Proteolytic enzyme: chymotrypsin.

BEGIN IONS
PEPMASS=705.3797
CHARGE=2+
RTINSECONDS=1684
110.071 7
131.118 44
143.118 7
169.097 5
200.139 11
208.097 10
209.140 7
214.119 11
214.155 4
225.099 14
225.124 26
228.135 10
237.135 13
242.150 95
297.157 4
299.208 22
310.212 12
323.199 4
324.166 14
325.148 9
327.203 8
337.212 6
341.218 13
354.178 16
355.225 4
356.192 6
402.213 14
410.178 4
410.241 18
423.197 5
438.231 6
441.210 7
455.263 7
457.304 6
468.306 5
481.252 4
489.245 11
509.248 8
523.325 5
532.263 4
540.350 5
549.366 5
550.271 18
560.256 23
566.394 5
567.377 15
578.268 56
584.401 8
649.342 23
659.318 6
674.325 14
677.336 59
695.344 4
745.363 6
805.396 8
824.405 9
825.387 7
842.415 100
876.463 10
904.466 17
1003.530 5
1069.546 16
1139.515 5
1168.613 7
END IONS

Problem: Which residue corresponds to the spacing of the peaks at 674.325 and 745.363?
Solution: Taking the difference yields 71.038, in agreement with alanine (A), residue mass 71.037.

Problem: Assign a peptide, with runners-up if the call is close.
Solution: LQVGGIPAGQSHVF
Probability correct: 99%
Also possible: none

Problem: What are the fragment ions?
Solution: y3 402.213; y4 489.245; y6 674.325; y7 745.363; y8 842.415; y11 1069.546; y12 1168.613; b2 242.150; b3 341.218; b5 455.263; y8-H2O 824.405; y8-NH3 825.387; b2-NH3 225.124; b5-NH3 438.231; a2 214.155; internal VGG 214.119; internal GGI 228.135; internal SHV 324.166; internal VGGI 327.203; internal PAGQ 354.178; internal GQSH 410.178; internal PAGQS 441.210; internal PAGQSH 578.268; Imm-H 110.071

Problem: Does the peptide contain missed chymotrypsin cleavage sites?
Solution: After L1; 1 in total.

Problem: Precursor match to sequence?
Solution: Error in ppm: -1.0 (calculated m/z 705.3804).

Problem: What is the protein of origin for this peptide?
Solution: Carbohydrate binding domain cbm49 protein (ACA1_377670, L8GSU2), residues 90 to 103; it is shared, with other genes numbering 1.

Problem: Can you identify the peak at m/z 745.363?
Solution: The m/z 745.363 peak is y7, meaning the last 7 residues (AGQSHVF), charge 1+.